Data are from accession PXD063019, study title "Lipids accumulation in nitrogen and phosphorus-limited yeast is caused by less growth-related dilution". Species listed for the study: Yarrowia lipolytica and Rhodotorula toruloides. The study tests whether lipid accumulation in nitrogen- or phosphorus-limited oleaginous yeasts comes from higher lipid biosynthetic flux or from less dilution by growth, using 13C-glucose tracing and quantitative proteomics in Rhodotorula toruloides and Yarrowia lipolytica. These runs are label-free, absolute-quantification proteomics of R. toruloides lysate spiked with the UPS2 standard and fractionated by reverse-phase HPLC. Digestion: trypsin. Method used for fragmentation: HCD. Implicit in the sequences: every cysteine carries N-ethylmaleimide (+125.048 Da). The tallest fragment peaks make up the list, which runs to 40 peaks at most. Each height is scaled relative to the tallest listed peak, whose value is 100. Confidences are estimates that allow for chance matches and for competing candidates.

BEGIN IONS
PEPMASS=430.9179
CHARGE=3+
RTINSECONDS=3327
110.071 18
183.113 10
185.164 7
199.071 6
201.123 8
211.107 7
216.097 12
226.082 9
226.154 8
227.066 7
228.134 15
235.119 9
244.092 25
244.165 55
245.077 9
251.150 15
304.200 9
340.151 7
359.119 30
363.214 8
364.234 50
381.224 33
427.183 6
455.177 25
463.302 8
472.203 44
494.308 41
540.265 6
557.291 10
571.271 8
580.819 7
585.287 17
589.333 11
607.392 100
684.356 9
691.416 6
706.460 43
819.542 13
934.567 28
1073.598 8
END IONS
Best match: INEDLVLLHPK
Est. probability: 99%
Runners-up: none
Modified residues: none; Molecular formula: C59H99N15O17; Calculated monoisotopic mass: 1289.7343 Da; Bonds covered: 9 of 10; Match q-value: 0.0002; Residues whose order the peaks leave open: P10-K11
Fragment matches:
| m/z | ion |
|---|---|
| 607.392 | y5 |
| 244.165 | y2 |
| 364.234 | internal LLH |
| 472.203 | b4 |
| 706.460 | y6 |
| 494.308 | y4 |
| 381.224 | y3 |
| 359.119 | internal NED |
| 934.567 | y8 |
| 244.092 | internal NE |
| 455.177 | b4-17 |
| 110.071 | immonium H |
| 585.287 | b5 |
| 228.134 | b2 |
| 251.150 | internal LH |
| 819.542 | y7 |
| 216.097 | internal NE-28 |
| 589.333 | y10^2+ |
| 557.291 | a5 |
| 226.082 | internal NE-18 |
| 245.077 | internal ED |
| 304.200 | y5^2+ |
| 684.356 | b6 |
| 235.119 | internal HP |
| 363.214 | y3-18 |
| 463.302 | internal VLLH |
| 226.154 | y2-18 |
| 340.151 | b3-17 |
| 580.819 | y10-17^2+ |
| 211.107 | b2-17 |
| 227.066 | internal ED-18 |